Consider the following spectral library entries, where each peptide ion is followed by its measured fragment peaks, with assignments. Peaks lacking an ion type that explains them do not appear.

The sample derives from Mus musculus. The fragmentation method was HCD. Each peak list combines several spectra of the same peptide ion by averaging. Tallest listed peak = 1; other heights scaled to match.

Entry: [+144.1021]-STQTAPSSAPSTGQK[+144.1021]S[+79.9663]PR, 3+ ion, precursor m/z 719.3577
145.1082,0.133 [whole tag] / 157.0975,0.053 [int. PS-CO] / 167.0818,0.068 [int. PS-H2O] / 175.1192,0.168 [y1] /
185.0920,0.090 [int. PS] / 204.1465,0.087 [a1] / 230.1133,0.060 [int. TQ] / 232.1415,0.178 [b1] /
254.1135,0.154 [int. PSS-H2O] / 272.1237,0.048 [int. PSS] / 272.1718,1.000 [y2] / 333.1886,0.073 [b2] /
341.1939,0.049 [y3-H3PO4] / 343.1616,0.060 [int. APSS] / 433.2530,0.064 [a3] / 443.2383,0.045 [b3-H2O] /
450.2635,0.046 [y7-H3PO4^2] / 461.2484,0.249 [b3] / 534.2979,0.042 [a4] / 542.3058,0.546 [y9-H3PO4^2] /
544.2858,0.328 [b4-H2O] / 562.2969,0.281 [b4] / 577.8235,0.101 [y10-H3PO4^2] / 591.2935,0.121 [y9^2] /
605.3351,0.056 [a5] / 615.3228,0.390 [b5-H2O] / 621.3410,0.068 [y11-H3PO4^2] / 633.3334,0.808 [b5] /
686.6996,0.690 [precursor-H3PO4^3] / 748.9040,0.102 [y14-H3PO4^2] / 762.3701,0.063 [y13^2] / 886.4388,0.115 [b8-H2O] /
893.9647,0.146 [b16-H3PO4^2] / 899.5195,0.068 [y7-H3PO4] / 904.4424,0.042 [b8] / 975.4874,0.072 [b9] /
986.5540,0.109 [y8-H3PO4] / 1083.6039,0.519 [y9-H3PO4] / 1181.5842,0.095 [y9] / 1425.7581,0.093 [y13-H3PO4]
Match confidence: 99%

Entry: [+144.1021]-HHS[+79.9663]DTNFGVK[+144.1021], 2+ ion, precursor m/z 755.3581
110.0716,0.276 [H immonium] / 145.1080,0.396 [whole tag] / 254.1732,0.100 [a1] / 282.1686,0.348 [b1] /
291.2151,0.726 [y1] / 390.2839,0.151 [y2] / 391.2316,0.058 [a2] / 419.2272,0.190 [b2] /
447.3049,0.282 [y3] / 488.2484,0.079 [b3-H3PO4] / 565.7900,0.346 [y9-H3PO4^2] / 594.3745,0.201 [y4] /
603.2761,0.134 [b4-H3PO4] / 706.3705,1.000 [precursor-H3PO4^2] / 708.4156,0.081 [y5] / 809.4642,0.339 [y6] /
818.3691,0.047 [b6-H3PO4] / 906.4875,0.040 [y7-H2O] / 924.4918,0.205 [y7] / 993.5129,0.396 [y8-H3PO4] /
1121.5299,0.073 [b9-H3PO4] / 1130.5720,0.567 [y9-H3PO4]
Match confidence: 99%

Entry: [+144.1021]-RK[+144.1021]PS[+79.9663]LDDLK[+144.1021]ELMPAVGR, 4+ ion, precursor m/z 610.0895
145.1085,0.026 [whole tag] / 158.0924,0.022 [y1-NH3] / 169.0974,0.033 [int. PA] / 175.1191,0.058 [y1] /
250.1531,0.064 [y5^2] / 287.2084,0.045 [b2^2] / 331.2087,0.019 [y3] / 370.2447,0.071 [b4-H3PO4^2] /
402.2467,0.045 [y4] / 484.3004,0.105 [b6-H3PO4^2] / 499.2989,0.375 [y5] / 541.8137,0.162 [b7-H3PO4^2] /
572.8351,0.023 [y9^2] / 585.5955,0.816 [precursor-H3PO4^4] / 585.8461,1.000 [precursor-H3PO4^4 iso1] / 603.3395,0.022 [b11^3] /
620.3671,0.019 [y10-H2O^2] / 629.3776,0.207 [y10^2] / 686.8901,0.054 [y11^2] / 798.9724,0.031 [b10-H3PO4^2] /
855.5231,0.029 [b11-H3PO4^2] / 872.4653,0.053 [y8] / 883.9790,0.019 [y15-H3PO4^2] / 921.0366,0.021 [b12-H3PO4^2]
Match confidence: 99%